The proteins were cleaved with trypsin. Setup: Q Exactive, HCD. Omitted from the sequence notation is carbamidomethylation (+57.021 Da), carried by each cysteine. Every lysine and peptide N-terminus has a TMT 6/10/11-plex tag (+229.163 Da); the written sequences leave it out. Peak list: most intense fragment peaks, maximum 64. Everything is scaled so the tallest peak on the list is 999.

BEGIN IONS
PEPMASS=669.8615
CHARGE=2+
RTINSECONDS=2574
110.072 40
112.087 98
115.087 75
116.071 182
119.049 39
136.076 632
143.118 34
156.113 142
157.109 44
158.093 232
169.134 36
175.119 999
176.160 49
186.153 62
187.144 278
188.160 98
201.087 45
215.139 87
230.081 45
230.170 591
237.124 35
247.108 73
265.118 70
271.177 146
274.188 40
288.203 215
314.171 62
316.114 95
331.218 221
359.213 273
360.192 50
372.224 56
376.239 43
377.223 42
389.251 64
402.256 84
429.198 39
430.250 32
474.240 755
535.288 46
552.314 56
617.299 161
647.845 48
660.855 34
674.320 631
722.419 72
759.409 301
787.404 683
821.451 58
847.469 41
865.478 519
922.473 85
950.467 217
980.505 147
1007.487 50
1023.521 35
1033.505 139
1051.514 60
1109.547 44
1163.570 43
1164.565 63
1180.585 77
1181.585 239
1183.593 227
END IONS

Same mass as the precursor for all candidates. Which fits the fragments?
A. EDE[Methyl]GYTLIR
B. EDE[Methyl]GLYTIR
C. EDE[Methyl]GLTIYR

B, i.e. EDE[Methyl]GLYTIR.

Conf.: 90%
Fragment ions: 112.087 (R-NH3 immonium), 136.076 (Y immonium), 157.109 (y1-H2O), 158.093 (y1-NH3), 175.119 (y1), 187.144 (int. TI-CO), 201.087 (int. E[Methyl]G), 215.139 (int. TI), 230.170 (cleaved tag), 237.124 (int. YT-CO), 247.108 (int. YT-H2O), 265.118 (int. YT), 271.177 (y2-NH3), 288.203 (y2), 314.171 (int. E[Methyl]GL), 316.114 (int. DE[Methyl]G), 331.218 (a1), 359.213 (b1), 372.224 (y3-NH3), 389.251 (y3), 429.198 (int. DE[Methyl]GL), 474.240 (b2), 535.288 (y4-NH3), 552.314 (y4), 617.299 (b3), 660.855 (parent-H2O²⁺), 674.320 (b4), 722.419 (y6), 759.409 (a5), 787.404 (b5), 847.469 (y7-H2O), 865.478 (y7), 922.473 (a6), 950.467 (b6), 980.505 (y8), 1023.521 (a7), 1033.505 (b7-H2O), 1051.514 (b7)